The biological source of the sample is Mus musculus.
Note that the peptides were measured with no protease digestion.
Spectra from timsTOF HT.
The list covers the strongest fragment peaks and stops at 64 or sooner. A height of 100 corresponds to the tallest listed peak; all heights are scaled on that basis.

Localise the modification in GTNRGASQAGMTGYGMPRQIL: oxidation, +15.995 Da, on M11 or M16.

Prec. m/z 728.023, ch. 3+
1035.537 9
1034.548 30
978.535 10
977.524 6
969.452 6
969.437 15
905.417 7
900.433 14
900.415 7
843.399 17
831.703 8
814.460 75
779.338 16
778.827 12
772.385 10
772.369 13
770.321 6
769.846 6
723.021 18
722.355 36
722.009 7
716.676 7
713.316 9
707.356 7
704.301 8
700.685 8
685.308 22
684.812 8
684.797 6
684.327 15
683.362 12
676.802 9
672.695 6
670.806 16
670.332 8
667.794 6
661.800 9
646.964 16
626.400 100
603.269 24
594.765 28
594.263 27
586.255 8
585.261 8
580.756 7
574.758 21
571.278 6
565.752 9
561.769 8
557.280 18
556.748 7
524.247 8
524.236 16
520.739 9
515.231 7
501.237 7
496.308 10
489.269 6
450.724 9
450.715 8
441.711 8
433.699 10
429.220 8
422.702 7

Localization to M11 is in line with b13(2+) at 603.269, y7 at 814.460 and y9 at 1034.548; localization to M16 is not. Site assignment: M11 (GTNRGASQAGM(+15.99)TGYGMPRQIL).

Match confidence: very high
Annotated peaks:
- 626.40: y5
- 814.46: y7
- 977.52: y8
- 489.27: y8(2+)
- 1034.55: y9
- 670.33: y12(2+)
- 429.22: b4
- 557.28: b6
- 772.37: b8
- 843.40: b9
- 900.43: b10
- 450.72: b10(2+)
- 524.24: b11(2+)
- 574.76: b12(2+)
- 603.27: b13(2+)
- 684.80: b14(2+)
- 713.32: b15(2+)
- 778.83: b16(2+)
- 905.42: b18(2+)
- 969.44: b19(2+)
- 441.71: b10-H2O(2+)
- 515.23: b11-H2O(2+)
- 565.75: b12-H2O(2+)
- 594.26: b13-H2O(2+)
- 594.77: b13-NH3(2+)
- 704.30: b15-H2O(2+)
- 770.32: b16-NH3(2+)
- 722.01: prec-H2O(3+)
- 722.36: prec-NH3(3+)